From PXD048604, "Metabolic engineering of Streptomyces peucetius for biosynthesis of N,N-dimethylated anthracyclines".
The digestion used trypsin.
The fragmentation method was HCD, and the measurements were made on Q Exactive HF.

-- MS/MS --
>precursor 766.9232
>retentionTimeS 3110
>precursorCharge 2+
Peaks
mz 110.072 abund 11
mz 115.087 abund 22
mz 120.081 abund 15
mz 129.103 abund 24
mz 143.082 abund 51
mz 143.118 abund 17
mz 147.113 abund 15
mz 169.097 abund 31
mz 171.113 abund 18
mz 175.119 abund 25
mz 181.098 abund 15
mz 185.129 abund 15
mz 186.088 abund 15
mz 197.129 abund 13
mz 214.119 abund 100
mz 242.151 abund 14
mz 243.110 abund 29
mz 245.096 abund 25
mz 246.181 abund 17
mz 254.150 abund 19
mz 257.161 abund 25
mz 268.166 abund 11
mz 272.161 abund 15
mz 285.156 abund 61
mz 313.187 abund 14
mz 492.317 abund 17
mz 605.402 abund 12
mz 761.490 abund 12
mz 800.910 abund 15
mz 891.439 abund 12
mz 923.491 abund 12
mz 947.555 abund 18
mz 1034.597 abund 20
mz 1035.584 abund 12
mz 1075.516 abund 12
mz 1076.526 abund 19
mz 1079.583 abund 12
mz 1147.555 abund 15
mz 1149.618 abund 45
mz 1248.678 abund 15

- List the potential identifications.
  AAAAVDSGEGVLFVVK [very high]

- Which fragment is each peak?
  m/z 214.119: b3
m/z 285.156: b4
m/z 143.082: b2
m/z 1149.618: y11
m/z 257.161: a4
m/z 129.103: y1-H2O
m/z 115.087: a2
m/z 1034.597: y10
m/z 947.555: y9
m/z 171.113: int AV
m/z 143.118: int AV-CO
m/z 246.181: y2
m/z 492.317: y4
m/z 1248.678: y12
m/z 147.113: y1
m/z 120.081: immonium F
m/z 242.151: int AAV
m/z 313.187: int AAAV
m/z 761.490: y7
m/z 605.402: y5